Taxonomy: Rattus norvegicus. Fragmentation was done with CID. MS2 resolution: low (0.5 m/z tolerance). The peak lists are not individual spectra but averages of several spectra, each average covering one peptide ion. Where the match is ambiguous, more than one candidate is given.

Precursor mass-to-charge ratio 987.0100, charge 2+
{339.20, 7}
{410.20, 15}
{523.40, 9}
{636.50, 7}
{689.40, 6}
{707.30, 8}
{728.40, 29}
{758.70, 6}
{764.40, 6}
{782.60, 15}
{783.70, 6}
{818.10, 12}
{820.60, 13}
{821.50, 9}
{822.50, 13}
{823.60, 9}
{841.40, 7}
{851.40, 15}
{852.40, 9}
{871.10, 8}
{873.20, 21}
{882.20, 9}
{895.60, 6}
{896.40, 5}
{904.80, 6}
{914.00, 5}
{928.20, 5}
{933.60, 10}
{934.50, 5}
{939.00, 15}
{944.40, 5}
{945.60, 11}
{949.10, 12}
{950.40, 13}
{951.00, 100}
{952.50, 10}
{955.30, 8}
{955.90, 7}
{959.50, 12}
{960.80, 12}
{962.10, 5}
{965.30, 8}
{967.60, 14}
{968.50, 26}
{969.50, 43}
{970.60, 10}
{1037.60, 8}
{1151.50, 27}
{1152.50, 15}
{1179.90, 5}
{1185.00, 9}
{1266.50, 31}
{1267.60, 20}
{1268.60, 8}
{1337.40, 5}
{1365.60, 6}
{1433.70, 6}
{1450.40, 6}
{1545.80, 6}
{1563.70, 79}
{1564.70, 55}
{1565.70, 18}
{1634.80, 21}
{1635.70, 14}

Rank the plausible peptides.
PLQAPTVDNWSQIQTFK
P(correct): 99%

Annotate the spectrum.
{"y13": 1563.70, "y13+i": 1564.70, "y10": 1266.50, "y9": 1151.50, "y14": 1634.80, "y10+i": 1267.60, "y13(2+)": 782.60, "y9+i": 1152.50, "y7": 851.40, "b4": 410.20, "y14+i": 1635.70, "b8": 822.50, "y14(2+)": 818.10, "y15(2+)": 882.20, "y7+i": 852.40, "y4": 523.40, "b7": 707.30, "y8": 1037.60, "y5": 636.50, "b3": 339.20, "y11": 1365.60, "b13-17": 1433.70, "y6": 764.40, "b7-18": 689.40, "y13-18": 1545.80}

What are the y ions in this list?
y4, y5, y6, y7, y8, y9, y10, y11, y13, y14 and y15.

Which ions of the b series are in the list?
b3, b4, b7 and b8.